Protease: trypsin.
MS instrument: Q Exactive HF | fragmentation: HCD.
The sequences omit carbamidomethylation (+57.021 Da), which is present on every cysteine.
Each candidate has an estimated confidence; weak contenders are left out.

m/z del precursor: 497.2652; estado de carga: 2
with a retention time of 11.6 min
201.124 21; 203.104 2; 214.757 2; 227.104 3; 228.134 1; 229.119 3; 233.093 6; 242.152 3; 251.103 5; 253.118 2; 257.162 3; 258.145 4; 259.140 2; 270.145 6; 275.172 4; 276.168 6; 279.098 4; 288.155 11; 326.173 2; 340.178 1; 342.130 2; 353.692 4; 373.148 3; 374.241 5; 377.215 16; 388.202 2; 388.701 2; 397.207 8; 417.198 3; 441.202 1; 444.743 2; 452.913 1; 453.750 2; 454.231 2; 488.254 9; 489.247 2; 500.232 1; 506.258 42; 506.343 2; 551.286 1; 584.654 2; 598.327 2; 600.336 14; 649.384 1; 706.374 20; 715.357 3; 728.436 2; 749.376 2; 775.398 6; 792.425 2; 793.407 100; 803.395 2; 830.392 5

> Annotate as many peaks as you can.
201.12 is b2, 203.10 is int TT, 259.14 is y2-NH3, 270.15 is b3-H2O, 276.17 is y2, 288.16 is b3, 353.69 is y5++, 377.22 is y3, 388.20 is y6-H2O++, 397.21 is y6++, 417.20 is int SK(+72.02)E, 444.74 is y7-H2O++, 453.75 is y7++, 506.26 is y4, 706.37 is y5, 775.40 is y6-H2O, 793.41 is y6

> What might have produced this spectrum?
SLSK(+72.02)ETTR
Assignment confidence: high, 90%
Also possible: none

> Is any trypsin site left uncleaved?
None.

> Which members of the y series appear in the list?
y2, y3, y4, y5, y6 and y7.

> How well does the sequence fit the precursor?
Calc. m/z 497.2642, error +2.0 ppm.

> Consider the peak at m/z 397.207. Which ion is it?
The peak at m/z 397.207 is the ion y6++, which here means the last 6 residues (SKETTR), charge 2+.